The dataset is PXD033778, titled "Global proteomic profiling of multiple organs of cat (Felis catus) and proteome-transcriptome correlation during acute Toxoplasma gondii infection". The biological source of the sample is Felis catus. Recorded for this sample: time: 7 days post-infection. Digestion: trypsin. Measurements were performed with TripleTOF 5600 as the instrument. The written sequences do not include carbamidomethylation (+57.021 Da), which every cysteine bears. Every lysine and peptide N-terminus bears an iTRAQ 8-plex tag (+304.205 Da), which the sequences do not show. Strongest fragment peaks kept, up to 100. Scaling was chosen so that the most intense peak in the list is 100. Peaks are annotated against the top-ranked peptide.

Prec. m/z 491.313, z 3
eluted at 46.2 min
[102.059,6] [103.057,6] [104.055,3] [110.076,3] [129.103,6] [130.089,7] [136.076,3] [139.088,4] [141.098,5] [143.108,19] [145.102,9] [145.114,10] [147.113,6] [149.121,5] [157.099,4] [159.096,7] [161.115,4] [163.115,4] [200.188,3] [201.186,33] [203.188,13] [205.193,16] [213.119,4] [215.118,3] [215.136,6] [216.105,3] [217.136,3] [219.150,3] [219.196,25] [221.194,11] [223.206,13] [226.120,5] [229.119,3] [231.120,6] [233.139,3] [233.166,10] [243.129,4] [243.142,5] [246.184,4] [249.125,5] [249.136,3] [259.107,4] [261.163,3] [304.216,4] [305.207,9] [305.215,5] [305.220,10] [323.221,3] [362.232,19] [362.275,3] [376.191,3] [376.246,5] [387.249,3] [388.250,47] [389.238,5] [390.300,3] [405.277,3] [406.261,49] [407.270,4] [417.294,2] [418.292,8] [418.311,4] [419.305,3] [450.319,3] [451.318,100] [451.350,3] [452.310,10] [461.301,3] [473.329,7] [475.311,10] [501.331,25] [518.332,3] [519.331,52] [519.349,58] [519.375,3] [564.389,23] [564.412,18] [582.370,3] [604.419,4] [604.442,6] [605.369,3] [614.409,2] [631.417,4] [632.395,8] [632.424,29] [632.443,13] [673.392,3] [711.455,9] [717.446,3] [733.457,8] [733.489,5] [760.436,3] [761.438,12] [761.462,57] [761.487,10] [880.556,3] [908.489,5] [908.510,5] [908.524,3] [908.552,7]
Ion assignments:
m/z 305.215: cleaved tag
m/z 406.261: b1
m/z 451.318: y1
m/z 501.331: b2-18
m/z 519.349: b2
m/z 564.412: y2
m/z 604.442: a3
m/z 614.409: b3-18
m/z 632.424: b3
m/z 761.462: b4
m/z 908.552: b5
Proposed sequence: TLLEFLK
How sure: secure
Matched intensity: 35%; Backbone bonds with an ion: 6 of 6; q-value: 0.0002; Measured neutral mass: 1470.917 Da; Residues whose order the peaks leave open: none